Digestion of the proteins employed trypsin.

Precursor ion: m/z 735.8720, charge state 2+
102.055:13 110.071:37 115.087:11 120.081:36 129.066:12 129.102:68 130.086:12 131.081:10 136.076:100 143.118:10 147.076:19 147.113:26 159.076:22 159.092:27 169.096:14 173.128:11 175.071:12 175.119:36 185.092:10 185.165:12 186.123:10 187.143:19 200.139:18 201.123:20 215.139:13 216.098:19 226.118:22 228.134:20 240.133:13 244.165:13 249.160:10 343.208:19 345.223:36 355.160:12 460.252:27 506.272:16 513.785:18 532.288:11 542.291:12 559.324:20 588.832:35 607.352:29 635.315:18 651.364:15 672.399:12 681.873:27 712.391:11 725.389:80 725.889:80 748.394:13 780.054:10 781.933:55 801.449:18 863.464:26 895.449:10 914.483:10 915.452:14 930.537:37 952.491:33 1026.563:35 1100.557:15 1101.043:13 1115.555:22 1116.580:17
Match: INQYGFIEAPYR
Chance of being right: 99%
Calculated mass: 1469.7303 Da; Explained intensity: 22%; Precursor neutral mass: 1469.729 Da; Stretches of unproven order: I1-N2, G5-F6, A9-Y11
Annotated peaks: immonium Y 136.076; immonium F 120.081; y(1) 175.119; y(8) 952.491; y(9) 1115.555; b(2) 228.134; y(5) 635.315; a(2) 200.139; y(4) 506.272; y(6) 748.394; immonium E 102.055